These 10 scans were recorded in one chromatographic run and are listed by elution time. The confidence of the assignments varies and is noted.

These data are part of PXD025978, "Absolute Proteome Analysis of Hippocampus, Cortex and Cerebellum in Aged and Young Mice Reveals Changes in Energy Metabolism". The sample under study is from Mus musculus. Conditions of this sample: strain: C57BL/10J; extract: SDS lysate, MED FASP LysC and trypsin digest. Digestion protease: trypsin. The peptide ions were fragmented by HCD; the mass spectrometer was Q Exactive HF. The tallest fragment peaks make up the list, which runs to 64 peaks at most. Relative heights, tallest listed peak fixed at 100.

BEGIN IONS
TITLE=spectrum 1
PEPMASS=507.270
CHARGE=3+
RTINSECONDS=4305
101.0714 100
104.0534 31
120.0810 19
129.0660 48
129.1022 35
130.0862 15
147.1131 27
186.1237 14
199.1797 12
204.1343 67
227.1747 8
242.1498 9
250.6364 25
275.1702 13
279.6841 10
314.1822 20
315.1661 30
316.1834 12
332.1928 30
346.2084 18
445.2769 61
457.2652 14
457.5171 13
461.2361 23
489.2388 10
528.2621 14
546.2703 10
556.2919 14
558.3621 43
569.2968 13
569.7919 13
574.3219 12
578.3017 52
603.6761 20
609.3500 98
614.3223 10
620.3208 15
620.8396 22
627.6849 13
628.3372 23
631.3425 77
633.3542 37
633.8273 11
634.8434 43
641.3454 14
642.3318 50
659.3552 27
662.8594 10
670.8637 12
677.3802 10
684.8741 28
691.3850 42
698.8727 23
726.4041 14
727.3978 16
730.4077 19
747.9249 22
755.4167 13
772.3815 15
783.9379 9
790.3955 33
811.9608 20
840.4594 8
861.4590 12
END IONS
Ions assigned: 104.0534 [imm. M], 129.1022 [y1-H2O+], 130.0862 [y1-NH3+], 147.1131 [y1+], 186.1237 [y2-H2O+], 204.1343 [y2+], 275.1702 [y3+], 346.2084 [y4+], 461.2361 [y5+], 528.2621 [b4-H2O+], 546.2703 [b4+], 574.3219 [y6+], 631.3425 [y7+], 641.3454 [b5-H2O+], 642.3318 [b5-NH3+], 659.3552 [b5+], 730.4077 [y8+], 772.3815 [b6-H2O+], 790.3955 [b6+]
Best hit: EM(ox)RILMVGLDAAGK
Confidence: confident, 99%
Intensity explained: 32%

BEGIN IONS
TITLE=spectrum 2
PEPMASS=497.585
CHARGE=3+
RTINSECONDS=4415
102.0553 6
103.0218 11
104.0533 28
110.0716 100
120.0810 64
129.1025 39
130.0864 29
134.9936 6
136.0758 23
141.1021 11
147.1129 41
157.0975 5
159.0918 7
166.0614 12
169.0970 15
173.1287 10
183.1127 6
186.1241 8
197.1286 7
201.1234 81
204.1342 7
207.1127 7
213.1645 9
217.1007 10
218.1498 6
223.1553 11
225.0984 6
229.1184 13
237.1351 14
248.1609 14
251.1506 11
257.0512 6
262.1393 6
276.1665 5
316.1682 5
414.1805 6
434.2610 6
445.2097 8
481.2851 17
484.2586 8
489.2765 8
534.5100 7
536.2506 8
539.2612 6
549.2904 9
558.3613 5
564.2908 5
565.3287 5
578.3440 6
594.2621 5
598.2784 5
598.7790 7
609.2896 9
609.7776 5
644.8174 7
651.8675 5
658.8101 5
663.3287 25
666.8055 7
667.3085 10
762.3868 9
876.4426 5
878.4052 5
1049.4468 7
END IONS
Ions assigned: 104.0533 [imm. M], 129.1025 [y1-H2O+], 130.0864 [y1-NH3+], 147.1129 [y1+], 217.1007 [b2+], 248.1609 [y2+], 316.1682 [b3+], 414.1805 [internal-PAMN], 434.2610 [y4+], 484.2586 [b5+], 549.2904 [y5+], 663.3287 [y6+], 876.4426 [y8+]
Best hit: LCVPAMNVNDSVTK
Confidence: confident, 99%
Intensity explained: 26%

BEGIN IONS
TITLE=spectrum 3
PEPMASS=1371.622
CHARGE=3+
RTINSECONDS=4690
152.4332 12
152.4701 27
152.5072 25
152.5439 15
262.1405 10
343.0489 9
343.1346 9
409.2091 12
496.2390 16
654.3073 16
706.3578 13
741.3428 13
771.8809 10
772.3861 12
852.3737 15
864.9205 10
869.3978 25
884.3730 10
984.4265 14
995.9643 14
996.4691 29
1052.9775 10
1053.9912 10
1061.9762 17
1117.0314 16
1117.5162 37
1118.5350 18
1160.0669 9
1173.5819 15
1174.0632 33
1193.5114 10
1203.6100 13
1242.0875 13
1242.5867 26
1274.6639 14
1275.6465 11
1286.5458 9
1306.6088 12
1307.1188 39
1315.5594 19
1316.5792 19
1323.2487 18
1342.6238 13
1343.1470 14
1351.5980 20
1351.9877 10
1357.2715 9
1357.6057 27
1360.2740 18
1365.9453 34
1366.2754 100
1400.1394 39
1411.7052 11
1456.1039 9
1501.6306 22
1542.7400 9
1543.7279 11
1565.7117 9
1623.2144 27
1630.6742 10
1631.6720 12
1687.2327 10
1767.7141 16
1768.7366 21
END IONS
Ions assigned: 262.1405 [y2+], 409.2091 [y3+], 496.2390 [y4+], 654.3073 [y6+], 706.3578 [b13++], 741.3428 [y7+], 771.8809 [b14++], 772.3861 [b14++ 13C], 852.3737 [y8-NH3+], 864.9205 [b15++], 869.3978 [y8+], 884.3730 [y16++], 984.4265 [y9+], 995.9643 [b17++], 996.4691 [b17++ 13C], 1052.9775 [b18++], 1061.9762 [y19++], 1117.0314 [b19++], 1203.6100 [b11+], 1242.0875 [b21++], 1242.5867 [b21++ 13C], 1274.6639 [b12+], 1306.6088 [b22++], 1315.5594 [y12+], 1365.9453 [p-NH3+++], 1366.2754 [p-NH3+++ 13C], 1411.7052 [b13+], 1501.6306 [y14+], 1542.7400 [b14+], 1630.6742 [y15+], 1631.6720 [y15+ 13C], 1767.7141 [y16+]
Best hit: TGTLTQNRMTVAHMWFDNQIHEADTTEDQSGTSFDK
Confidence: confident, 99%
Intensity explained: 50%

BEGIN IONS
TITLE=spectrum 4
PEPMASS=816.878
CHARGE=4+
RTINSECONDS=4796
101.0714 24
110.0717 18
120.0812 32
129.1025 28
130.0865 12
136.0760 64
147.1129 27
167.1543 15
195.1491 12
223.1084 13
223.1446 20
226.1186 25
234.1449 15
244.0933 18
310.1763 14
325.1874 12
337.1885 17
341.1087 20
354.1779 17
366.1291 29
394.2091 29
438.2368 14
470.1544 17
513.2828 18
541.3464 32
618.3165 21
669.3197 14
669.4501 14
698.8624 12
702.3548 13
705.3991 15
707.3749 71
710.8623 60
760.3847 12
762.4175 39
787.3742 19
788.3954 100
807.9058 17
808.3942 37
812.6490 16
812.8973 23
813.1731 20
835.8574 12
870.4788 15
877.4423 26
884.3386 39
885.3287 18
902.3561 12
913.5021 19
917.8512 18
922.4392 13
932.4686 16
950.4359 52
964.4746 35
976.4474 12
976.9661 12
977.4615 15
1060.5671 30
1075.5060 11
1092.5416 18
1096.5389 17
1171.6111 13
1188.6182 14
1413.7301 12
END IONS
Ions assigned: 101.0714 [a1+], 120.0812 [imm. F], 129.1025 [y1-H2O+], 130.0865 [y1-NH3+], 136.0760 [imm. Y], 147.1129 [y1+], 226.1186 [internal-PQ], 234.1449 [y2+], 244.0933 [b2+], 341.1087 [b3-NH3+], 354.1779 [internal-PQQ], 438.2368 [internal-DKPP], 470.1544 [b4-NH3+], 698.8624 [y12-NH3++], 707.3749 [y12++], 788.3954 [y20+++], 835.8574 [b15-H2O++], 884.3386 [b8-H2O+], 885.3287 [b8-NH3+], 902.3561 [b8+], 913.5021 [y8+], 1060.5671 [y9+], 1171.6111 [y10-NH3+], 1188.6182 [y10+], 1413.7301 [y12+]
Best hit: QDNESNVDPRDDVFGYPQQFEDKPPLSK
Confidence: fairly confident, 90%
Intensity explained: 45%

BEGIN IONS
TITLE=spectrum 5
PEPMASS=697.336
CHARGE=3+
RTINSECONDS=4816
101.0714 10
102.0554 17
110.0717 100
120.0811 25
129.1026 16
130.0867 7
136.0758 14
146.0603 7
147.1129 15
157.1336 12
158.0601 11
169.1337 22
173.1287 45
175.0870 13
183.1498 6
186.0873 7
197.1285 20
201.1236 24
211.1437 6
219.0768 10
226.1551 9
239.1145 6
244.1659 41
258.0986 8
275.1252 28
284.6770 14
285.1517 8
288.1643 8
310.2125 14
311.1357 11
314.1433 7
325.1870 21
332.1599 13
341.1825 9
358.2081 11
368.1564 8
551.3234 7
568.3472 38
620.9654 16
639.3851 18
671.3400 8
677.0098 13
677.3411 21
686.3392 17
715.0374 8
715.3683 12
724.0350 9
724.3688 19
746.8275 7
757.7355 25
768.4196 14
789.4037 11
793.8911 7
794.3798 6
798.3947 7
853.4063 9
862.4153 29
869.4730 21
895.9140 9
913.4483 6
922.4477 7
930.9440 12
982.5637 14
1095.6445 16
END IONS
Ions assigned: 101.0714 [imm. Q], 129.1026 [y1-H2O+], 130.0867 [y1-NH3+], 136.0758 [imm. Y], 147.1129 [y1+], 173.1287 [a2+], 201.1236 [b2+], 746.8275 [y13++], 895.9140 [y16++]
Best hit: TVVGQITVDMM(ox)YGGMRGMK
Confidence: doubtful, 25%
Other contenders: TVVGQITVDM(ox)MYGGMRGMK, doubtful, 20%; TVVGQITVDMMYGGM(ox)RGMK, doubtful, 10%
Same sequence; the site is what is uncertain.

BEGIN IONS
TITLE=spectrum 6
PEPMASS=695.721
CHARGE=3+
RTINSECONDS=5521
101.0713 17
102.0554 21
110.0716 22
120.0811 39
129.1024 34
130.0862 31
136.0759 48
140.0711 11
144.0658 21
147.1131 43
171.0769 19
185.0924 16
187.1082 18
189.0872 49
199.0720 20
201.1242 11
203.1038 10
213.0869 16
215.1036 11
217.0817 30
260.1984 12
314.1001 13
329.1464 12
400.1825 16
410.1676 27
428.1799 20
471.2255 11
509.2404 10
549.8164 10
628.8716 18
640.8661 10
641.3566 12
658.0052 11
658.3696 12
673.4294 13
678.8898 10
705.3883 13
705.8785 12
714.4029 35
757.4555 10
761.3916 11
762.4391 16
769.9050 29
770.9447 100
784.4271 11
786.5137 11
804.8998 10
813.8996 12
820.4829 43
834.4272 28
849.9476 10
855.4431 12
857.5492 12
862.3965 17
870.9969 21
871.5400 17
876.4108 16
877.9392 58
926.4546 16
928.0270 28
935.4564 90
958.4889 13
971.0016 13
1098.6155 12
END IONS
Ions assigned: 101.0713 [imm. Q], 102.0554 [a1+], 129.1024 [y1-H2O+], 130.0862 [y1-NH3+], 147.1131 [y1+], 203.1038 [a2+], 213.0869 [b2-H2O+], 260.1984 [y2+], 428.1799 [b4-H2O+], 678.8898 [y11++], 705.3883 [y12-H2O++], 705.8785 [y12-NH3++], 714.4029 [y12++], 757.4555 [y6+], 762.4391 [y13-NH3++], 770.9447 [y13++], 820.4829 [y14++], 870.9969 [y15++], 928.0270 [y16++]
Best hit: ETNTVLARLNSELQQQLK
Confidence: fairly confident, 90%
Intensity explained: 35%

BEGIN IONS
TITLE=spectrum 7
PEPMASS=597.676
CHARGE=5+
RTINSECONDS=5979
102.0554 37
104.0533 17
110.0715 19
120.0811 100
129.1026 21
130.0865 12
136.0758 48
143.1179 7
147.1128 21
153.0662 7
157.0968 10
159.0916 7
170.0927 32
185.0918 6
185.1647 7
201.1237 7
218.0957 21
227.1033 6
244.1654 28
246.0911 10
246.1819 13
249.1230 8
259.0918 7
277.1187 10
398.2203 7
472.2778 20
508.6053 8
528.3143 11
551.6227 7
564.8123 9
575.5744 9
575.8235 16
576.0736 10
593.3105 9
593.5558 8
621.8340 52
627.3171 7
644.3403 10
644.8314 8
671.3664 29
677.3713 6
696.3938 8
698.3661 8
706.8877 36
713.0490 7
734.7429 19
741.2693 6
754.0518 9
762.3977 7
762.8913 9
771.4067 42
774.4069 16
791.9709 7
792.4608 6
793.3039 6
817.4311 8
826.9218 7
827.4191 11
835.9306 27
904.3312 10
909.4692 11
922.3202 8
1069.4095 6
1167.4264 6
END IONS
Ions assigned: 102.0554 [imm. E], 104.0533 [imm. M], 110.0715 [imm. H], 120.0811 [imm. F], 129.1026 [y1-H2O+], 130.0865 [y1-NH3+], 136.0758 [imm. Y], 147.1128 [y1+], 218.0957 [a2+], 227.1033 [internal-PE], 246.0911 [b2+], 246.1819 [y2+], 249.1230 [internal-FE-CO], 259.0918 [internal-EE], 277.1187 [internal-FE], 472.2778 [y4+], 564.8123 [y9++], 621.8340 [y10++], 671.3664 [y11++], 706.8877 [y12++], 762.3977 [y13-H2O++], 762.8913 [y13-NH3++], 771.4067 [y13++], 826.9218 [y14-H2O++], 827.4191 [y14-NH3++], 835.9306 [y14++], 909.4692 [y15++], 1167.4264 [b9+]
Best hit: NMETMHMEYFEEAVNYLRSHPEVK
Confidence: fairly confident, 90%
Intensity explained: 64%

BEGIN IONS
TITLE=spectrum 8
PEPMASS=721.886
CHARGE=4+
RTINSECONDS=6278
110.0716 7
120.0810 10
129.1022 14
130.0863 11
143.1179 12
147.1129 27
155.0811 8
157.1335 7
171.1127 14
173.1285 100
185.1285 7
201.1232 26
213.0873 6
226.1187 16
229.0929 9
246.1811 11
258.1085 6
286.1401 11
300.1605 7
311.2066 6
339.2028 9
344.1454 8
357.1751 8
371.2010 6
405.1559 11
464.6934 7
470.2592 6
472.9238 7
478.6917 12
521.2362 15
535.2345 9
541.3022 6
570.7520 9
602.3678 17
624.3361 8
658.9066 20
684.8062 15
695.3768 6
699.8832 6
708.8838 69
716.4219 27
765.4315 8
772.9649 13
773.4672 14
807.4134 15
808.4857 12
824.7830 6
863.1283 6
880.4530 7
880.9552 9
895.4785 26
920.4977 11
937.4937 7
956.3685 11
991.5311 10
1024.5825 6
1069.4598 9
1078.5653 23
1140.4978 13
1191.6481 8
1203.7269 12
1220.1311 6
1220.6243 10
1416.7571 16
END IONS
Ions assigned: 110.0716 [imm. H], 120.0810 [imm. F], 129.1022 [y1-H2O+], 130.0863 [y1-NH3+], 143.1179 [internal-LG-CO], 147.1129 [y1+], 157.1335 [internal-LA-CO], 171.1127 [internal-LG], 173.1285 [a2+], 185.1285 [internal-LA], 201.1232 [b2+], 213.0873 [internal-PD], 246.1811 [y2+], 286.1401 [internal-DLG], 602.3678 [y11++], 658.9066 [y12++], 716.4219 [y13++], 772.9649 [y14++], 773.4672 [y14++ 13C], 808.4857 [y15++], 824.7830 [y23+++], 863.1283 [y24+++], 880.4530 [b25+++], 895.4785 [y25+++], 1024.5825 [y19++], 1203.7269 [y11+]
Best hit: SIPDGTEHGDFLALDLGGTNFRVLLVK
Confidence: fairly confident, 90%
Intensity explained: 50%

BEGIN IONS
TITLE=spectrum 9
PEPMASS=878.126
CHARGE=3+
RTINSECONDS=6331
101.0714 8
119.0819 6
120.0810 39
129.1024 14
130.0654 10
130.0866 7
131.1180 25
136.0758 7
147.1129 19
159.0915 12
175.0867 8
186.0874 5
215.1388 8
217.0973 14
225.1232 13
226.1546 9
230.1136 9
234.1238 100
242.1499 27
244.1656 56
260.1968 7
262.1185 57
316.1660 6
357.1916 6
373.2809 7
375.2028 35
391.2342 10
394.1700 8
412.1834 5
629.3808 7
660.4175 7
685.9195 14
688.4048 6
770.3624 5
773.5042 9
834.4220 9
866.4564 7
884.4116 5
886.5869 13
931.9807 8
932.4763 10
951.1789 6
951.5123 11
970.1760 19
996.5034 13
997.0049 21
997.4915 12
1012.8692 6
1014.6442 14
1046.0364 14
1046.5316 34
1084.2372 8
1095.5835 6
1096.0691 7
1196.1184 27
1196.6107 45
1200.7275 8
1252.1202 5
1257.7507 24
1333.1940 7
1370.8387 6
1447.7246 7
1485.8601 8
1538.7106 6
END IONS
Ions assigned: 101.0714 [imm. Q], 129.1024 [y1-H2O+], 130.0866 [y1-NH3+], 147.1129 [y1+], 159.0915 [imm. W], 225.1232 [b2-NH3+], 242.1499 [b2+], 260.1968 [y2+], 373.2809 [y3+], 688.4048 [y5+], 866.4564 [y14++], 884.4116 [b9-NH3+], 931.9807 [y15++], 932.4763 [y15++ 13C], 996.5034 [y16++], 997.0049 [y16++ 13C], 1046.0364 [y17++], 1046.5316 [y17++ 13C], 1095.5835 [y18++], 1196.1184 [y21++], 1196.6107 [y21++ 13C]
Best hit: IQGGSVVEMQGDEMTRIIWELIK
Confidence: fairly confident, 90%
Intensity explained: 33%

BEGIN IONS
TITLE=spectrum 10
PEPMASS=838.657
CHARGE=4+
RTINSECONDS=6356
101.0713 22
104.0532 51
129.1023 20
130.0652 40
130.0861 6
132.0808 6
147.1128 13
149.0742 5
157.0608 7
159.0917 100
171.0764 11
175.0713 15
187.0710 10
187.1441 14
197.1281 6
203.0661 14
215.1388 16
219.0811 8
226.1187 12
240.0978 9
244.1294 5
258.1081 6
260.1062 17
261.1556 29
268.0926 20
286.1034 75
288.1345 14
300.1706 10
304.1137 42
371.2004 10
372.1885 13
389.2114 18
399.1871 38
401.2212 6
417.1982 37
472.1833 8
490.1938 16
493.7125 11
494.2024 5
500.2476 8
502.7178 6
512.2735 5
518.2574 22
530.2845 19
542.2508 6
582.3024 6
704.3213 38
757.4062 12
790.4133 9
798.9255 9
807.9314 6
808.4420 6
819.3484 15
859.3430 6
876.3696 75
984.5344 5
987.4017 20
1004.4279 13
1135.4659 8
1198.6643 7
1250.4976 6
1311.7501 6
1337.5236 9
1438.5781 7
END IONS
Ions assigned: 101.0713 [imm. Q], 104.0532 [imm. M], 129.1023 [y1-H2O+], 130.0861 [y1-NH3+], 147.1128 [y1+], 159.0917 [imm. W], 175.0713 [a2+], 187.0710 [internal-GE], 187.1441 [internal-TL-CO], 197.1281 [internal-TL-H2O], 203.0661 [b2+], 215.1388 [internal-TL], 240.0978 [internal-EQ-H2O], 244.1294 [y2-NH3+], 258.1081 [internal-EQ], 260.1062 [internal-MQ], 261.1556 [y2+], 286.1034 [b3-H2O+], 288.1345 [internal-WT], 300.1706 [internal-LW], 304.1137 [b3+], 372.1885 [y3-NH3+], 389.2114 [y3+], 399.1871 [b4-H2O+], 401.2212 [internal-TLW], 417.1982 [b4+], 490.1938 [internal-WTSD], 493.7125 [y9-H2O++], 494.2024 [y9-NH3++], 500.2476 [y4-H2O+], 502.7178 [y9++], 512.2735 [b5-H2O+], 518.2574 [y4+], 530.2845 [b5+], 704.3213 [y6+], 757.4062 [b13++], 798.9255 [b14-H2O++], 807.9314 [b14++], 819.3484 [y7+], 859.3430 [y8-NH3+], 876.3696 [y8+], 987.4017 [y9-NH3+], 1004.4279 [y9+], 1135.4659 [y10+], 1250.4976 [y11+], 1337.5236 [y12+], 1438.5781 [y13+]
Best hit: DSTLIMQLLRDNLTLWTSDMQGDGEEQNK
Confidence: confident, 99%
Intensity explained: 84%